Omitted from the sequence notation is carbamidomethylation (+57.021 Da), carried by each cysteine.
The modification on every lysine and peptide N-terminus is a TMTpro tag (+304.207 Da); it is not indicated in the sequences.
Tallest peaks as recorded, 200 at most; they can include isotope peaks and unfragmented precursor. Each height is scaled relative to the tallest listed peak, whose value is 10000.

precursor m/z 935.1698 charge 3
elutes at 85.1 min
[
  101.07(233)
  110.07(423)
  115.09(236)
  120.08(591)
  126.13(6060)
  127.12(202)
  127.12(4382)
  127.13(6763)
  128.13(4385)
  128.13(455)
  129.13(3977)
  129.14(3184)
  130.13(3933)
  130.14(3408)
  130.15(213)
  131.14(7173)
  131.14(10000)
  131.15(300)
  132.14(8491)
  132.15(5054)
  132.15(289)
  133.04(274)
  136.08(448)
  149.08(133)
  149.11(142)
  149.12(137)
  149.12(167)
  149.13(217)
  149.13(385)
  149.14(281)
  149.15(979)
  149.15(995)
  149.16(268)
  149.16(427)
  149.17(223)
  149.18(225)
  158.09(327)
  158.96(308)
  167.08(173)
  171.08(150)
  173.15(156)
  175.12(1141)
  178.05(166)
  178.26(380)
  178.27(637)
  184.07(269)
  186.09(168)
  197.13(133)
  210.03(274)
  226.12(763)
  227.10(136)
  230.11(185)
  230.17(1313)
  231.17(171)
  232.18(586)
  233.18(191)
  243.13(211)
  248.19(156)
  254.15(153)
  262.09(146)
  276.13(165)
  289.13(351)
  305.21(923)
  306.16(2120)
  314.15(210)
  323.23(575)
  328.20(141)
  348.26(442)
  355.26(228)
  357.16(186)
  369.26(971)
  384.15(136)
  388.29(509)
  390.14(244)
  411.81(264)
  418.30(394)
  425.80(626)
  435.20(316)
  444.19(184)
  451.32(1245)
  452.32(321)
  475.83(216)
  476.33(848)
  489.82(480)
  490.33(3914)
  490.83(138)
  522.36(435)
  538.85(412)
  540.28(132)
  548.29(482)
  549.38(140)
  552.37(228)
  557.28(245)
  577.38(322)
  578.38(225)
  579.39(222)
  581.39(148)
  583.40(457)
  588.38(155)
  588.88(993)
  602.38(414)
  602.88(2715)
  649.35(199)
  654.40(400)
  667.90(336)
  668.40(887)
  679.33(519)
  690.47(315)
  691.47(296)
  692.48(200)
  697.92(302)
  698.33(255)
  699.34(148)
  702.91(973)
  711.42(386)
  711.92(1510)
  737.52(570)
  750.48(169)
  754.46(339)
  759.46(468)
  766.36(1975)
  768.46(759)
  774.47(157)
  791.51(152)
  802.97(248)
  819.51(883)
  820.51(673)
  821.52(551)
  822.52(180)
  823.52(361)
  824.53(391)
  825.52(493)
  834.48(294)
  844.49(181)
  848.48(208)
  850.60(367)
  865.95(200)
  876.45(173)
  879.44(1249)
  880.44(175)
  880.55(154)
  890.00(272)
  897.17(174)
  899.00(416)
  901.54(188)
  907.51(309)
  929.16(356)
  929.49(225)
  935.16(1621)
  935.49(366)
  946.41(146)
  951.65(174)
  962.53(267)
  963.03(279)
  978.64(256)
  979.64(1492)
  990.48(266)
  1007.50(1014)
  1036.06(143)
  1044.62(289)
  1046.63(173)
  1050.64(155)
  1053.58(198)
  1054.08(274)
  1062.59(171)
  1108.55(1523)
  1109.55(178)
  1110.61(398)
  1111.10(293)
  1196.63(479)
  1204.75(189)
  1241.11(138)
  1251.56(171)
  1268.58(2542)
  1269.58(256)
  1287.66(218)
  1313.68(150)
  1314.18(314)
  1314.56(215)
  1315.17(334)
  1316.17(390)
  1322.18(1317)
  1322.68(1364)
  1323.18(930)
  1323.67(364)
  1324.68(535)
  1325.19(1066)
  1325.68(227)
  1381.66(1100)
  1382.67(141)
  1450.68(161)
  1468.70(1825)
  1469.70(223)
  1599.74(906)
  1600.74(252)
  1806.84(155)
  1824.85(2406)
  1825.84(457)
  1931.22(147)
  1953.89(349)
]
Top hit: KLEPQMSLCTQISMLEMR
Conf.: 99%
Monoisotopic mass: 2802.4761 Da
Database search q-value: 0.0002
Protein: Popeye domain-containing protein 1 (Popdc1, Q9ES83)
Residues: 276-293
Precursor neutral mass: 2802.488 Da
Order not shown by the fragments: none
Fragment annotation: 175.12 y1 | 306.16 y2 | 435.20 y3 | 548.29 y4 | 679.33 y5 | 766.36 y6 | 879.44 y7 | 1007.50 y8 | 1108.55 y9 | 1268.58 y10 | 1381.66 y11 | 1468.70 y12 | 1599.74 y13 | 1824.85 y15 | 1953.89 y16 | 737.52 b1 | 369.26 b1++ | 850.60 b2 | 425.80 b2++ | 979.64 b3 | 490.33 b3++ | 538.85 b4++ | 1204.75 b5 | 602.88 b5++ | 668.40 b6++ | 711.92 b7++ | 768.46 b8++ | 848.48 b9++ | 899.00 b10++ | 158.09 y1-NH3 | 289.13 y2-NH3 | 990.48 y8-NH3 | 1251.56 y10-NH3 | 1450.68 y12-H2O | 1806.84 y15-H2O | 702.91 b7-H2O++ | 759.46 b8-H2O++ | 890.00 b10-H2O++ | 951.65 a3 | 929.16 prec-H2O+++ | 935.16 prec+++ | 226.12 PQ internal | 227.10 EP internal | 230.11 TQ internal | 243.13 LE internal | 262.09 CT internal | 357.16 PQM internal | 390.14 CTQ internal | 444.19 PQMS internal | 557.28 PQMSL internal | 101.07 immonium Q | 133.04 immonium C(cam) | 305.21 tag ion | 126.13 tag reporter | 127.12 tag reporter | 127.12 tag reporter | 127.13 tag reporter | 128.13 tag reporter | 128.13 tag reporter | 129.13 tag reporter | 129.14 tag reporter | 130.13 tag reporter | 130.14 tag reporter | 130.15 tag reporter | 131.14 tag reporter | 131.14 tag reporter | 131.15 tag reporter | 132.14 tag reporter | 132.15 tag reporter | 132.15 tag reporter | 490.83 b3++ iso1 | 880.44 y7 iso1 | 929.49 prec-H2O+++ iso1 | 935.49 prec+++ iso1 | 1109.55 y9 iso1 | 1269.58 y10 iso1 | 1382.67 y11 iso1 | 1469.70 y12 iso1 | 1600.74 y13 iso1 | 1825.84 y15 iso1

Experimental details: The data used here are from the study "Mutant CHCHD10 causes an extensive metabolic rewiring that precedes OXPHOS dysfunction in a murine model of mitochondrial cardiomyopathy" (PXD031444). Sample organism: Mus musculus. Sample details: material: heart. The sample was digested using trypsin. The instrument was Orbitrap Fusion Lumos, and the fragmentation method was HCD.